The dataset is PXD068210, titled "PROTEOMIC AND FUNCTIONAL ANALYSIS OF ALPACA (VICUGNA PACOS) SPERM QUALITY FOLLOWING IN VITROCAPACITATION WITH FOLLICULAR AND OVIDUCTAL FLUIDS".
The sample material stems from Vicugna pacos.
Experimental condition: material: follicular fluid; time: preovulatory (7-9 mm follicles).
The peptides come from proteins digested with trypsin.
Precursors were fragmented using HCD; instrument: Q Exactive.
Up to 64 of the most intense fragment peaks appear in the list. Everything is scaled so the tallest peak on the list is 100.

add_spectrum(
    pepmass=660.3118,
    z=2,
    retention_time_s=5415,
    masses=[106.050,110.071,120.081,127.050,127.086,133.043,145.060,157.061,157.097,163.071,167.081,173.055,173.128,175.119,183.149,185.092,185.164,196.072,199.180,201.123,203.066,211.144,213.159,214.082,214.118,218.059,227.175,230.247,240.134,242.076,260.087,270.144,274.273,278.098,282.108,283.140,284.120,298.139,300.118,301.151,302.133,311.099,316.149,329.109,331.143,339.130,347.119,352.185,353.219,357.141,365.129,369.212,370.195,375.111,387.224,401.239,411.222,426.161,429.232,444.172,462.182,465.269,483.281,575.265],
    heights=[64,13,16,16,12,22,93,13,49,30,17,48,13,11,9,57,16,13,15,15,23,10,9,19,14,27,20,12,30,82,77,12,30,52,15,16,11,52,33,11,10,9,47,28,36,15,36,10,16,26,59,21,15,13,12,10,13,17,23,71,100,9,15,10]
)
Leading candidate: VN(+0.98)SLLGC(+57.02)LPSN(+0.98)GS - tentative or VNSLLGC(+57.02)LPSN(+0.98)GS as its M+1 isotope - speculative
Precursor neutral mass: 1318.609 Da
Interpreted peaks (first sequence): y1 at 106.050; imm(C(cam)) at 133.043; y2-18 at 145.060; y2 at 163.071; y3-18 at 260.087; y3 at 278.098; internal-PSN(+0.98)-18 at 282.108; b3-18 at 284.120; internal-N(+0.98)SL-18 at 298.139; internal-PSN(+0.98) at 300.118; b3 at 302.133; internal-N(+0.98)SL at 316.149; internal-LGC(+57.02) at 331.143; y4-18 at 347.119; internal-PSN(+0.98)G at 357.141; y4 at 365.129; internal-N(+0.98)SLL at 429.232; y5-18 at 444.172; y5 at 462.182; y6 at 575.265